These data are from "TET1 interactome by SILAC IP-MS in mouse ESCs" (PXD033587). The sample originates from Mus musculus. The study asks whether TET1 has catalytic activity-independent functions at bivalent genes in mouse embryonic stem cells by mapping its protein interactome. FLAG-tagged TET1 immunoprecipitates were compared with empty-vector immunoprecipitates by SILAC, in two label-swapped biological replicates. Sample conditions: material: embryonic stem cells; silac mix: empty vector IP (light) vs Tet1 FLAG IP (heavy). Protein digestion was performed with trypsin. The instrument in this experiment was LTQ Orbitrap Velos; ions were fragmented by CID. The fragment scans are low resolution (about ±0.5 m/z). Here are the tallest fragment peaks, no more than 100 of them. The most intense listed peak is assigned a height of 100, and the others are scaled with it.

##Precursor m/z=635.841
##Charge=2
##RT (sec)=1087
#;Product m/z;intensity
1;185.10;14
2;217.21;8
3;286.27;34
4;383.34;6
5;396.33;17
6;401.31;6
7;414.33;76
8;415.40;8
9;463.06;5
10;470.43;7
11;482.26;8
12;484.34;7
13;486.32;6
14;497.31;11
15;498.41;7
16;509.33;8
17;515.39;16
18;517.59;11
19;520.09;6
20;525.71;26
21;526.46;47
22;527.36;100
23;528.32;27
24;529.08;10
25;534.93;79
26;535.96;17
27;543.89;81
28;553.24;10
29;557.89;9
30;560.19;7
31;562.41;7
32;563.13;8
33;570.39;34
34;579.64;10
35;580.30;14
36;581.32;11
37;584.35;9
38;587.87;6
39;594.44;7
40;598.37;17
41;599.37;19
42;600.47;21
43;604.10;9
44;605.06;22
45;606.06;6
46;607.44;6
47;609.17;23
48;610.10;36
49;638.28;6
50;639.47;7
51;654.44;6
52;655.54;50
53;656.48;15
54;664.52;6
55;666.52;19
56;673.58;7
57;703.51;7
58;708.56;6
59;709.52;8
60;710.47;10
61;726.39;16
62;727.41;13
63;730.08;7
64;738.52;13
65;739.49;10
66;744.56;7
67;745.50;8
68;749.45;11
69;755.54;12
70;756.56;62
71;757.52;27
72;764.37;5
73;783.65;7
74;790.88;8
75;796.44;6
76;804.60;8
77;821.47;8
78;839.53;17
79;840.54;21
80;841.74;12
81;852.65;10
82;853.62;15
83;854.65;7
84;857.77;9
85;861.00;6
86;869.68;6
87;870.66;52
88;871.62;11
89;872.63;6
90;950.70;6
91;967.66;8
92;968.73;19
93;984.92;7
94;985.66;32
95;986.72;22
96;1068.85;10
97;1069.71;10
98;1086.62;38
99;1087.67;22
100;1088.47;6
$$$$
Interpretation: LATDNTQLQTR[+10.0083]
Match confidence: 99%
Other candidates: none in contention
PTMs: a heavy SILAC label on R11 | Elemental formula: C45[13C]6H89N13[15N]4O20 | Bonds covered: 7 of 10 | Protein's organism: Mus musculus
Peaks accounted for: y1 or b2 = 185.10; y2 or b3 = 286.27; b4-H2O = 383.34; y3-H2O = 396.33; b4 = 401.31; y3 = 414.33; y3+i = 415.40; b5-H2O = 497.31; b5 = 515.39; y4 = 527.36; y4+i = 528.32; y9²⁺ = 543.89; b6-H2O = 598.37; b6-NH3 = 599.37; y5 = 655.54; y5+i = 656.48; b7-H2O = 726.39; y6-H2O = 738.52; b7 = 744.56; y6 = 756.56; y6+i = 757.52; b8-H2O = 839.53; b8-NH3 = 840.54; b8-NH3+i = 841.74; y7 = 870.66; y7+i = 871.62; y8 = 985.66; y8+i = 986.72; y9 = 1086.62; y9+i = 1087.67